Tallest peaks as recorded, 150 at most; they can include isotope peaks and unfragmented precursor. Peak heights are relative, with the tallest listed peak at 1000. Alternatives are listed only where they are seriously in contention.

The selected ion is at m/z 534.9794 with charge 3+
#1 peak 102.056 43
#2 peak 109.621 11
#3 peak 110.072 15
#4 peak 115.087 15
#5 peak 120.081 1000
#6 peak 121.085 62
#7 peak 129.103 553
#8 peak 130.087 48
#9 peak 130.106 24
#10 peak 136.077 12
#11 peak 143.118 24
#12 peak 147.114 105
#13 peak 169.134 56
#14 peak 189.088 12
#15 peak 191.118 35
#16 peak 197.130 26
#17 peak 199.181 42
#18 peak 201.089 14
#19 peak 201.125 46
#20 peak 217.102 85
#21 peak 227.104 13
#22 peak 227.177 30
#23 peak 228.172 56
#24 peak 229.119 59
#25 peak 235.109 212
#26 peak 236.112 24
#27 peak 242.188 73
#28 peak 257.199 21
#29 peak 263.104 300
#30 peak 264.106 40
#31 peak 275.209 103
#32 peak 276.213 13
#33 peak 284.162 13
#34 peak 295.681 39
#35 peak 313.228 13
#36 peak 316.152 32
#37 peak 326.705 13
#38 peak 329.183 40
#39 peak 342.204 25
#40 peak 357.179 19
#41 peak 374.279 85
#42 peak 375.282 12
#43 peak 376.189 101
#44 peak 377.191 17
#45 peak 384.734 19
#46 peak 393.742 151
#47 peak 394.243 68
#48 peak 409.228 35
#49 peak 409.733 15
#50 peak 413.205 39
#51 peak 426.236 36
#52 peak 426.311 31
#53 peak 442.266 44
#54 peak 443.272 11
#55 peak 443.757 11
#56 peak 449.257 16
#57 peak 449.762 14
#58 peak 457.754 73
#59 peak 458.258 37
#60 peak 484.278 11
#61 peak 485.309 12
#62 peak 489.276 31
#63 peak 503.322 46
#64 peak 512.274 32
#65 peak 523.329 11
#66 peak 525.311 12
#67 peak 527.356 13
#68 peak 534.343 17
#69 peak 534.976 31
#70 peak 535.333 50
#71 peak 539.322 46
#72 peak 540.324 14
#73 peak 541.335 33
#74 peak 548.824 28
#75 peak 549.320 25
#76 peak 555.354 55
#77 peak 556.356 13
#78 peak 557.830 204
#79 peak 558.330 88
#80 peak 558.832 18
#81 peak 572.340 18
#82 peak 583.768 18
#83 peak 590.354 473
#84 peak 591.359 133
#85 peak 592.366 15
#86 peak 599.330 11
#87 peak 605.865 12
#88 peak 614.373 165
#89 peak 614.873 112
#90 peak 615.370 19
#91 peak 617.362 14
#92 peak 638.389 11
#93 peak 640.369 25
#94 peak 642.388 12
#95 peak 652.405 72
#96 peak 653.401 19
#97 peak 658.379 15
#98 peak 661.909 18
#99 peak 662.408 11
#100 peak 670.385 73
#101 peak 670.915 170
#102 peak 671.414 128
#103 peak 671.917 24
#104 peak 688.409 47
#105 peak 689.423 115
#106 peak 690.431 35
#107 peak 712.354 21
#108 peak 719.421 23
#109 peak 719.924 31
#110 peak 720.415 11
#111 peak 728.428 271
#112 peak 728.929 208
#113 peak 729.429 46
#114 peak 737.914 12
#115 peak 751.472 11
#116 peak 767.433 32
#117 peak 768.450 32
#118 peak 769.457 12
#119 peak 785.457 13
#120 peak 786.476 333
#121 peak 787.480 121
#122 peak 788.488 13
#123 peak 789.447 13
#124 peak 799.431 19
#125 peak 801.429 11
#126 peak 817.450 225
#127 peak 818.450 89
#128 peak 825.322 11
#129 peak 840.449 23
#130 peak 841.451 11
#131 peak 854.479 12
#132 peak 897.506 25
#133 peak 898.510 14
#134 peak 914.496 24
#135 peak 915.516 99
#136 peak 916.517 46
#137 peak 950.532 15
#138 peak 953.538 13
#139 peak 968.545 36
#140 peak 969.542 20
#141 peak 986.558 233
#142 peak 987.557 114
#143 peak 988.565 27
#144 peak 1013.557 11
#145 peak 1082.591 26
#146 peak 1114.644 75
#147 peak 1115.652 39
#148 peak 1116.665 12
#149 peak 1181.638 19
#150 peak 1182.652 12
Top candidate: FDILKAEPVSEVKK (confident, 99%)
PTMs: none | Molecular formula: C74H123N17O22 | Calculated monoisotopic mass: 1601.9029 Da | Precursor mass error: +8.4 ppm | Bonds covered: 13 of 13 | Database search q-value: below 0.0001
Peak labels:
- y1, 147.114
- y2, 275.209
- y3, 374.279
- y4, 503.322
- y5, 590.354
- y5 2+, 295.681
- y6, 689.423
- y7, 786.476
- y7 2+, 393.742
- y8, 915.516
- y9, 986.558
- y10, 1114.644
- y10 2+, 557.830
- y11 2+, 614.373
- y12 2+, 670.915
- y13 2+, 728.428
- b2, 263.104
- b3, 376.189
- b4, 489.276
- b6, 688.409
- b7, 817.450
- b7 2+, 409.228
- b8, 914.496
- b8 2+, 457.754
- y1-H2O, 129.103
- y1-NH3, 130.087
- y2-H2O, 257.199
- y4-H2O, 485.309
- y5-H2O, 572.340
- y7-H2O 2+, 384.734
- y8-H2O, 897.506
- y8-H2O 2+, 449.257
- y9-H2O, 968.545
- y10-H2O 2+, 548.824
- y11-NH3 2+, 605.865
- y12-H2O 2+, 661.909
- y13-H2O 2+, 719.421
- b10-H2O, 1082.591
- a2, 235.109
- prec 3+, 534.976
- int. PV-CO, 169.134
- int. PV, 197.130
- int. IL-CO, 199.181
- int. AE, 201.089
- int. DI-CO, 201.125
- int. EP, 227.104
- int. IL, 227.177
- int. VK, 228.172
- int. DI, 229.119
- int. LK, 242.188
- int. PVS, 284.162
- int. LKA, 313.228
- int. VSE, 316.152
- int. KAE, 329.183
- int. DIL, 342.204
- int. EPVS, 413.205
- int. KAEP, 426.236
- int. ILKA, 426.311
- int. LKAE, 442.266
- int. PVSEV, 512.274
- int. PVSEVK, 640.369
- imm E, 102.056
- imm F, 120.081
- imm F M+1, 121.085
- y1-H2O M+1, 130.106
- a2 M+1, 236.112
- b2 M+1, 264.106
- y2 M+1, 276.213
- y3 M+1, 375.282
- b3 M+1, 377.191
- y7 2+ M+1, 394.243
- b7 2+ M+1, 409.733
- int. LKAE M+1, 443.272
- y8-H2O 2+ M+1, 449.762
- b8 2+ M+1, 458.258
- y10-H2O 2+ M+1, 549.320
- y10 2+ M+1, 558.330
- y10 2+ M+2, 558.832
- y5 M+1, 591.359
- y5 M+2, 592.366
- y11 2+ M+1, 614.873
- y11 2+ M+2, 615.370
- y12-H2O 2+ M+1, 662.408
- y12 2+ M+1, 671.414
- y12 2+ M+2, 671.917
- y6 M+1, 690.431
- y13-H2O 2+ M+1, 719.924
- y13 2+ M+1, 728.929
- y13 2+ M+2, 729.429
- y7 M+1, 787.480
- y7 M+2, 788.488
- b7 M+1, 818.450
- y8-H2O M+1, 898.510
- y8 M+1, 916.517
- y9-H2O M+1, 969.542
- y9 M+1, 987.557
- y9 M+2, 988.565
- y10 M+1, 1115.652
- y10 M+2, 1116.665

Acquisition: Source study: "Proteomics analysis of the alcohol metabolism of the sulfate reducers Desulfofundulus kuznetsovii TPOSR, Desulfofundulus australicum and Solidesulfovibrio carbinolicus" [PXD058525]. Conditions of this sample: material: cells; genotype: wild type; treatment: electron donor: methanol; dose: 20 mM; medium: sulfate basal medium with cobalt and vitamin B12; time: mid-exponential phase. Digestion: trypsin. MS instrument: Orbitrap Exploris 480 | fragmentation: HCD.